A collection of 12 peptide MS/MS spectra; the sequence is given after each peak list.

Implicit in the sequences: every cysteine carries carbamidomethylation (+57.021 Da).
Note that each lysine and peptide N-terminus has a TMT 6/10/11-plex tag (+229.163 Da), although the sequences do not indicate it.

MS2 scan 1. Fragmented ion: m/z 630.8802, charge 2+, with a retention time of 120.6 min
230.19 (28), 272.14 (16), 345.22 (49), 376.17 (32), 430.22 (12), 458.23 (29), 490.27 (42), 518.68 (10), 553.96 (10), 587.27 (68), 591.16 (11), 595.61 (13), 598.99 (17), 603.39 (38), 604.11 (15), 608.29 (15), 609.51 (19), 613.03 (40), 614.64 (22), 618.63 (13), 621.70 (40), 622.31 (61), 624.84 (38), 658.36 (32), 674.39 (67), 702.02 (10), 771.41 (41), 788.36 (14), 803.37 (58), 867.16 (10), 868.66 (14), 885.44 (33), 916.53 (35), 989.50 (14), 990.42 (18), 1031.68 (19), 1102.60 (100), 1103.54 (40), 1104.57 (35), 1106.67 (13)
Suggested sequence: DIEALNK (near certain)
Explained peaks: 345.22 -> b1, 376.17 -> y1, 430.22 -> a2, 458.23 -> b2, 490.27 -> y2, 587.27 -> b3, 603.39 -> y3, 622.31 -> precursor-18^2+, 658.36 -> b4, 674.39 -> y4, 771.41 -> b5, 803.37 -> y5, 885.44 -> b6, 916.53 -> y6

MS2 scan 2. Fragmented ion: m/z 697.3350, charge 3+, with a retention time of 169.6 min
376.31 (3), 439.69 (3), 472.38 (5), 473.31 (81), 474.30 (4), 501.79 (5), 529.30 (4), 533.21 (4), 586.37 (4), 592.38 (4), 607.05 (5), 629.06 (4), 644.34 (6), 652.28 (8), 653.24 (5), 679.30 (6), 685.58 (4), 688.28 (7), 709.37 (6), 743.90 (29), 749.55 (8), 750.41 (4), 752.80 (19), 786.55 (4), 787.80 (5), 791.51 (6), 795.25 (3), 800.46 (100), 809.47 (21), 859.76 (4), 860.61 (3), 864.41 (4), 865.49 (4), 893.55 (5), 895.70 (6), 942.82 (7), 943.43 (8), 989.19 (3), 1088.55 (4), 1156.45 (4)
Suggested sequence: M[+15.9949]DDPECYFNSLPK (near certain)
Explained peaks: 376.31 -> y1, 473.31 -> y2, 474.30 -> y2 isotope, 586.37 -> y3, 652.28 -> b8^2+, 709.37 -> b9^2+, 743.90 -> b10-18^2+, 752.80 -> b10^2+, 809.47 -> b11^2+, 1156.45 -> b7

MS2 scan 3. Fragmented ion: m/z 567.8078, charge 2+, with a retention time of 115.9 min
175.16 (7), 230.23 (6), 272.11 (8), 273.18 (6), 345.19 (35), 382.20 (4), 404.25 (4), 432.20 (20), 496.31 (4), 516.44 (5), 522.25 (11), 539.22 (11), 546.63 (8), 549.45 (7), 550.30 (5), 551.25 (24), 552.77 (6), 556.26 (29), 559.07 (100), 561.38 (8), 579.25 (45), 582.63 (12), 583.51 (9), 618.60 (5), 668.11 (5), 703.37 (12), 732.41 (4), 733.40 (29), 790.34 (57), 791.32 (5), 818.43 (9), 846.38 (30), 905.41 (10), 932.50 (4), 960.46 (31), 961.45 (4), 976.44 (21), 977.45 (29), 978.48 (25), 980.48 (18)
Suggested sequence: DSFPGLNR (near certain)
Explained peaks: 175.16 -> y1, 230.23 -> y4^2+, 272.11 -> y2-17, 345.19 -> b1, 404.25 -> a2, 432.20 -> b2, 539.22 -> y5-17, 551.25 -> a3, 556.26 -> y5, 559.07 -> precursor-18^2+, 561.38 -> b3-18, 579.25 -> b3, 703.37 -> y6, 733.40 -> b5, 790.34 -> y7, 791.32 -> y7 isotope, 818.43 -> a6, 846.38 -> b6, 932.50 -> a7, 960.46 -> b7, 961.45 -> b7 isotope

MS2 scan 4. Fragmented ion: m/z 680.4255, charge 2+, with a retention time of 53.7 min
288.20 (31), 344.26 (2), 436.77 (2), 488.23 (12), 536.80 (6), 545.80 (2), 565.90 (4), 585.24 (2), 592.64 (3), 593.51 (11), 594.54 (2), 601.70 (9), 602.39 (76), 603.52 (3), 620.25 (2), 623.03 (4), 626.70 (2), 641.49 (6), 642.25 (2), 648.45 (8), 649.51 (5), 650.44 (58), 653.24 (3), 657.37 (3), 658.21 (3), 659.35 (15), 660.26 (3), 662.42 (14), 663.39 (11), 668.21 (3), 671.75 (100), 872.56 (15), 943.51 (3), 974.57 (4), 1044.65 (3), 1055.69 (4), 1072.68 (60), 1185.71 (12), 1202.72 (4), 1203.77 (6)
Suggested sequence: RKEAELR (very likely)
Explained peaks: 288.20 -> y2, 488.23 -> y4, 536.80 -> b5^2+, 593.51 -> b6^2+, 671.75 -> precursor-18^2+, 872.56 -> b3, 943.51 -> b4, 974.57 -> y6, 1044.65 -> a5, 1055.69 -> b5-17, 1072.68 -> b5, 1185.71 -> b6

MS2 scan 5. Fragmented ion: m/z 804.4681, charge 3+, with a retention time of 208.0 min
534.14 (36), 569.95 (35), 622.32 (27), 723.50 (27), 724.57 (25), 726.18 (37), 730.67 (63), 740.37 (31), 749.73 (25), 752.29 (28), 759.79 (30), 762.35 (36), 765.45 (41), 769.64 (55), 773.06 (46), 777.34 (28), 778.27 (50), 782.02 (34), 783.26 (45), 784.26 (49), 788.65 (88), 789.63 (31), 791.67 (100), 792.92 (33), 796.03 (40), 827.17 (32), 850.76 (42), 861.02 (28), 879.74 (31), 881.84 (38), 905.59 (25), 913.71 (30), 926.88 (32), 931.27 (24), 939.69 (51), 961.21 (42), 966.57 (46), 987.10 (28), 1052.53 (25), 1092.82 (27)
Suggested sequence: RLTLLGGPTPNTGAALDFVLR (very likely)
Explained peaks: 534.14 -> y4, 569.95 -> b9^2+, 726.18 -> b12^2+, 762.35 -> y6, 881.84 -> b16^2+, 939.69 -> b17^2+, 961.21 -> y9

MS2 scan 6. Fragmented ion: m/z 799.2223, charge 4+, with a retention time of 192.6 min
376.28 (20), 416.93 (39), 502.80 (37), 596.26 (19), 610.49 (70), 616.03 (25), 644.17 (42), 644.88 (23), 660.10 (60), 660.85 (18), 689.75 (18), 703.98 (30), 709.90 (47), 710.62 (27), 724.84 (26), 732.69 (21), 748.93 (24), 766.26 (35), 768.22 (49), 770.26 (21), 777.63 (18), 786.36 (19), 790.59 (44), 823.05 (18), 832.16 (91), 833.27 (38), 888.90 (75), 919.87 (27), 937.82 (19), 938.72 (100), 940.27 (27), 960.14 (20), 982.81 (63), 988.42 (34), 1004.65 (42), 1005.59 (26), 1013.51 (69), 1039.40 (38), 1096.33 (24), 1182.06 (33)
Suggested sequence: KFVGGSGQVSEQIMGLLGDKVK (near certain)
Explained peaks: 376.28 -> y1, 416.93 -> b3^2+ or y3^2+, 502.80 -> y5^2+, 610.49 -> b8^2+, 616.03 -> y7^2+, 644.17 -> y8^2+, 709.90 -> y9^2+, 766.26 -> y10^2+, 768.22 -> b11^2+, 832.16 -> y3 or b12^2+, 888.90 -> b13^2+, 938.72 -> y13^2+, 940.27 -> b21^3+, 982.81 -> b15^2+, 988.42 -> y14^2+, 1004.65 -> y5, 1005.59 -> y5 isotope, 1039.40 -> b16^2+, 1182.06 -> b19^2+

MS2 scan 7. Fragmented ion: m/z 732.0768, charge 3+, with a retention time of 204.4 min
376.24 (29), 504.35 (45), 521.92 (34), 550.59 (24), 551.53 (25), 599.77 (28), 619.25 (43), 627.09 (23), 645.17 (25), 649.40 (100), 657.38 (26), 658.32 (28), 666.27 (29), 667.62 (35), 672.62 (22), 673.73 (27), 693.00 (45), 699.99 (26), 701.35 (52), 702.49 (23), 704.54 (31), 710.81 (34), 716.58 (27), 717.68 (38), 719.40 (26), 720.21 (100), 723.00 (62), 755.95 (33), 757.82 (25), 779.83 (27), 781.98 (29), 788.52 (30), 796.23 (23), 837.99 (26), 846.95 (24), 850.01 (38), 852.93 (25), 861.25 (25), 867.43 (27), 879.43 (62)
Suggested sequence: GTTVLPMLSSVM[+15.9949]LDQK (very likely)
Explained peaks: 376.24 -> y1, 504.35 -> y2, 521.92 -> b8^2+, 599.77 -> b10-18^2+, 619.25 -> y3, 649.40 -> b11-18^2+, 658.32 -> b11^2+, 701.35 -> b5, 702.49 -> b5 isotope, 723.00 -> b12-18^2+, 788.52 -> b13^2+, 879.43 -> y5

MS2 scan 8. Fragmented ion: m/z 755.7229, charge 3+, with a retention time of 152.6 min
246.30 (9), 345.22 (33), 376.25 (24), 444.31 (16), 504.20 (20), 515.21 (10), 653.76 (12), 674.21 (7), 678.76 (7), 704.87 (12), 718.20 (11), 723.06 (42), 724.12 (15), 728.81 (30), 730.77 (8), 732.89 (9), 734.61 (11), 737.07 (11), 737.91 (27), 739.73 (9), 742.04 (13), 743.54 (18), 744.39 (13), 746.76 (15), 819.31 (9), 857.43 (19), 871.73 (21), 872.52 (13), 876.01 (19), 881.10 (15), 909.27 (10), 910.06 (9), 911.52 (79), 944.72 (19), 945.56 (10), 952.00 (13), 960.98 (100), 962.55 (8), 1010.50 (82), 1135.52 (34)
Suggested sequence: TVQDALSSM[+15.9949]QESDIAVVAR (very likely)
Explained peaks: 246.30 -> y2, 345.22 -> y3, 444.31 -> y4, 515.21 -> y5, 653.76 -> b10^2+, 704.87 -> y13^2+, 743.54 -> y7, 819.31 -> b13^2+, 857.43 -> b6, 876.01 -> b14^2+, 911.52 -> b15^2+, 952.00 -> b16-18^2+, 960.98 -> b16^2+, 1010.50 -> b17^2+

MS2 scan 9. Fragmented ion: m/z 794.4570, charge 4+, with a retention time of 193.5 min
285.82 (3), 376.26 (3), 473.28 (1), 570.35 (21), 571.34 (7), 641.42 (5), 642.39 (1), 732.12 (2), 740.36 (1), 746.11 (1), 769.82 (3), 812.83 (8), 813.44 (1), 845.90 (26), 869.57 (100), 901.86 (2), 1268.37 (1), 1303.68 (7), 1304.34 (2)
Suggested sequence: AAVLWEPHKPFTIEDIEVAPPK (very likely)
Explained peaks: 285.82 -> y3^2+, 376.26 -> y1, 473.28 -> y2, 570.35 -> y3, 571.34 -> y3 isotope, 641.42 -> y4, 642.39 -> y4 isotope, 732.12 -> b15^3+, 812.83 -> b17^3+, 845.90 -> b18^3+, 869.57 -> y6, 1303.68 -> b19^2+

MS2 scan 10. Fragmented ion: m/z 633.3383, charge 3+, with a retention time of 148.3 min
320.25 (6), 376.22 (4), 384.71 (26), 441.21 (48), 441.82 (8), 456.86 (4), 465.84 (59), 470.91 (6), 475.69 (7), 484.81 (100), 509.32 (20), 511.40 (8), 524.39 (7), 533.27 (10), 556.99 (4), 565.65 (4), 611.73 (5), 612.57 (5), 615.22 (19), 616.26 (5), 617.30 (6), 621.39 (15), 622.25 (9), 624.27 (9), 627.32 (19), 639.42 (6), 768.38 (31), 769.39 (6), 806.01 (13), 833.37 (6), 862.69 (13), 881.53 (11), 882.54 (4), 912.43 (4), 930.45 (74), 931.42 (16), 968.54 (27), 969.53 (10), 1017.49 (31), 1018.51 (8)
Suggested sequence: APLQELSPSEEEALR (near certain)
Explained peaks: 384.71 -> b5^2+, 441.21 -> b6^2+, 456.86 -> y8-18^2+, 465.84 -> y8^2+, 475.69 -> b7-18^2+, 484.81 -> b7^2+, 509.32 -> y9^2+, 511.40 -> b3, 524.39 -> b8-18^2+, 533.27 -> b8^2+, 565.65 -> y10^2+, 617.30 -> y5, 621.39 -> b4-18 or y11-18^2+, 627.32 -> precursor-18^3+, 639.42 -> b4, 768.38 -> b5, 769.39 -> b5 isotope, 806.01 -> b13^2+, 833.37 -> y7, 862.69 -> b14^2+, 881.53 -> b6, 882.54 -> b6 isotope, 912.43 -> y8-18, 930.45 -> y8, 931.42 -> y8 isotope, 968.54 -> b7, 969.53 -> b7 isotope, 1017.49 -> y9, 1018.51 -> y9 isotope

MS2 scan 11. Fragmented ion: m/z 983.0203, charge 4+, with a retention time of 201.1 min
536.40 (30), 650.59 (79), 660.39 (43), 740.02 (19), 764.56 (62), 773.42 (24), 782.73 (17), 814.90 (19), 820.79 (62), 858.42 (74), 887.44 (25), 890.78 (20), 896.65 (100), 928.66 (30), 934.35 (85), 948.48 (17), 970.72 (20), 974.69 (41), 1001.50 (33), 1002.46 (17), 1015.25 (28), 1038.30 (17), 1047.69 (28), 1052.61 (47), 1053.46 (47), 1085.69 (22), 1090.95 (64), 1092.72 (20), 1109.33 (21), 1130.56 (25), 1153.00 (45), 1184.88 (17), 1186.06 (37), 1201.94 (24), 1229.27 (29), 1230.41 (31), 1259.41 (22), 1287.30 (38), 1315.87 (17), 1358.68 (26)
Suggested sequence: RTLQTLEIDLDSMKNQNINLENNLGEVEAR (near certain)
Explained peaks: 536.40 -> b7^2+, 650.59 -> b9^2+, 660.39 -> y6, 740.02 -> b15^3+, 764.56 -> b11^2+, 773.42 -> y7, 782.73 -> b16^3+, 820.79 -> b17^3+, 858.42 -> b18^3+, 887.44 -> y8, 1001.50 -> y9, 1002.46 -> y9 isotope, 1015.25 -> b22^3+, 1090.95 -> b24^3+, 1092.72 -> y17^2+, 1109.33 -> b15^2+, 1130.56 -> y10, 1153.00 -> b26^3+, 1184.88 -> b8, 1186.06 -> b27^3+, 1201.94 -> y19^2+, 1230.41 -> b17^2+, 1259.41 -> y20^2+, 1315.87 -> y21^2+

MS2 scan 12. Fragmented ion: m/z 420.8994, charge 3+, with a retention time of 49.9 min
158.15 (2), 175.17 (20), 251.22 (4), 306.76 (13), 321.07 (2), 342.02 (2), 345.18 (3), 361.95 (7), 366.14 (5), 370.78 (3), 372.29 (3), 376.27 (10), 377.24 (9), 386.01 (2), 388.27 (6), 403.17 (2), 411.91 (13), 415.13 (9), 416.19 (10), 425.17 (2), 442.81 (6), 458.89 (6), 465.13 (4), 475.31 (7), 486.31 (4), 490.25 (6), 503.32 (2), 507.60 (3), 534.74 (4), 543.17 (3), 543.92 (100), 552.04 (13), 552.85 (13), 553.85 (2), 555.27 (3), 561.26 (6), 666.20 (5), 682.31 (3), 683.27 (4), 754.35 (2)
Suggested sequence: DRAQALSDR (near certain)
Explained peaks: 175.17 -> y1, 251.22 -> b2^2+, 415.13 -> precursor-18^3+, 442.81 -> b6^2+, 458.89 -> y8^2+, 486.31 -> b7^2+, 490.25 -> y4, 543.92 -> b8^2+, 555.27 -> b3-17, 561.26 -> y5, 754.35 -> b5-17

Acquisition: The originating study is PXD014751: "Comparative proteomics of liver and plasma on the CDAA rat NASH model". The sample material stems from Rattus norvegicus. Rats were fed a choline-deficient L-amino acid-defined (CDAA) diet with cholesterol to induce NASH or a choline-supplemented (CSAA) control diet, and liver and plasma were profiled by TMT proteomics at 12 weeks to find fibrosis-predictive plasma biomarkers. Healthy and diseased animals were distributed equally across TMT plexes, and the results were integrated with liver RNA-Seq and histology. Protein digestion was performed with trypsin. Instrument and fragmentation method: Orbitrap Fusion Lumos, CID. Fragment tolerance: 0.5 m/z.